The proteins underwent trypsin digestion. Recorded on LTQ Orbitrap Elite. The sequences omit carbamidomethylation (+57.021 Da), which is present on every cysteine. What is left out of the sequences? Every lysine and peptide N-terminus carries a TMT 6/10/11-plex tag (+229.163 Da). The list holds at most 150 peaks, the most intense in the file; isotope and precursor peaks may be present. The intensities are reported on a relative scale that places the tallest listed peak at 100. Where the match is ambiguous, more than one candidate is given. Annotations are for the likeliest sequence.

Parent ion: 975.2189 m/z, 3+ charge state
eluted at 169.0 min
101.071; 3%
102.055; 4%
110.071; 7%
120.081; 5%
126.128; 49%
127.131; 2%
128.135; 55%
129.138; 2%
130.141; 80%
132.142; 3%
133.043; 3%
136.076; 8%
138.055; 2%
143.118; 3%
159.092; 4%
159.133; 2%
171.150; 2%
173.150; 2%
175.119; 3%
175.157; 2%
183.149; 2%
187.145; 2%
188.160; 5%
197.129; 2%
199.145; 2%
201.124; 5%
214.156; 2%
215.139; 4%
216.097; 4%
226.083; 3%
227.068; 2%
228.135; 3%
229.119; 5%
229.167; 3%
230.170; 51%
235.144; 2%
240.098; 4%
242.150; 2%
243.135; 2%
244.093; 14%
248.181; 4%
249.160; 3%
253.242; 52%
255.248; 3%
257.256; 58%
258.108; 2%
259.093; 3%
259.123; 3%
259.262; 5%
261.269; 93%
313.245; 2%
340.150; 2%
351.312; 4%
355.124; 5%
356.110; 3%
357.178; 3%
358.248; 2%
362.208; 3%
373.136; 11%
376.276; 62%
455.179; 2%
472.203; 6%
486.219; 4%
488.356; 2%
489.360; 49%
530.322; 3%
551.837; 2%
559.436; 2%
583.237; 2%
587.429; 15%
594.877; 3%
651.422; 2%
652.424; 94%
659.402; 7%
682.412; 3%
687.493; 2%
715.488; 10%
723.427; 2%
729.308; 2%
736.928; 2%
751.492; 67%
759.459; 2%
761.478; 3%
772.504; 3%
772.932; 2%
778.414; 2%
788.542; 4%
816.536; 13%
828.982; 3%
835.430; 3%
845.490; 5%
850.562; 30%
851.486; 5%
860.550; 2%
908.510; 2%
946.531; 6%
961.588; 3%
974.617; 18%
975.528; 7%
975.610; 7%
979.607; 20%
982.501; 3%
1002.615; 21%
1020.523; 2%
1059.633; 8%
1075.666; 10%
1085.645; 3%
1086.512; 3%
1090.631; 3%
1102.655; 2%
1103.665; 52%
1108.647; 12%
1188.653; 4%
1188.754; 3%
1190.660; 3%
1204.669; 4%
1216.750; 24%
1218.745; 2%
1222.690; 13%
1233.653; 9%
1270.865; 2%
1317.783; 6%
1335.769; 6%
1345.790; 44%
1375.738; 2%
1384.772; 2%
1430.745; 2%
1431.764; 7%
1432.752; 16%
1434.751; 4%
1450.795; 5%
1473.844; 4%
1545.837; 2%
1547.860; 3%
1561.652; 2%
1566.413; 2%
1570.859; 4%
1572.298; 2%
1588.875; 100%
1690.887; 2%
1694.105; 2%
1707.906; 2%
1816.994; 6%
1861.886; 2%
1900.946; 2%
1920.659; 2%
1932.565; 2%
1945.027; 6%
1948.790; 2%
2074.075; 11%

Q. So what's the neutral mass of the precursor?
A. The neutral mass is 2922.635 Da, from (m/z − 1.00728) × 3.

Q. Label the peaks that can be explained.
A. 376.276 y1, 489.360 y2, 652.424 y3, 751.492 y4, 850.562 y5, 979.607 y6, 1108.647 y7, 1222.690 y8, 1335.769 y9, 1450.795 y10, 1707.906 y12, 587.429 b1, 715.488 b2, 358.248 b2^2, 816.536 b3, 1002.615 b4, 1103.665 b5, 1216.750 b6, 1345.790 b7, 1473.844 b8, 1588.875 b9, 851.486 b10^2, 908.510 b11^2, 2074.075 b13, 961.588 y6-H2O, 1090.631 y7-H2O, 1204.669 y8-H2O, 1690.887 y12-NH3, 1085.645 b5-H2O, 1570.859 b9-H2O, 559.436 a1, 687.493 a2, 788.542 a3, 974.617 a4, 1075.666 a5, 1188.754 a6, 171.150 internal-VV-CO, 187.145 internal-TL-CO, 197.129 internal-TL-H2O, 199.145 internal-VV, 201.124 internal-DL-CO, 215.139 internal-TL, 216.097 internal-QD-CO, 228.135 internal-LN, 229.119 internal-DL, 240.098 internal-EQ-H2O, 243.135 internal-LE, 244.093 internal-QD, 258.108 internal-EQ, 259.093 internal-EE, 355.124 internal-EQD-H2O, 357.178 internal-QDL, 362.208 internal-VVY, 373.136 internal-EQD, 472.203 internal-DLNE, 486.219 internal-LEQD, 101.071 Imm-Q, 102.055 Imm-E, 136.076 Imm-Y, 159.092 Imm-W, 230.170 whole tag, 126.128 reporter ion, 127.131 reporter ion, 128.135 reporter ion, 129.138 reporter ion, 130.141 reporter ion

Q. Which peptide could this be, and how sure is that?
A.
- KQTWTLEQDLNEEVVYIK (confidence 0.99)

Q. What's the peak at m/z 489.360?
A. The ion observed at m/z 489.360 is y2. It represents the last 2 residues (IK), charge 1+.

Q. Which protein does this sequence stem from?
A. Fascin (MGAL_10B027908, A0A8B6FU64), residues 46 to 63; number of other genes with the same peptide: 1.

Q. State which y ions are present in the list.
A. y1, y2, y3, y4, y5, y6, y7, y8, y9, y10 and y12.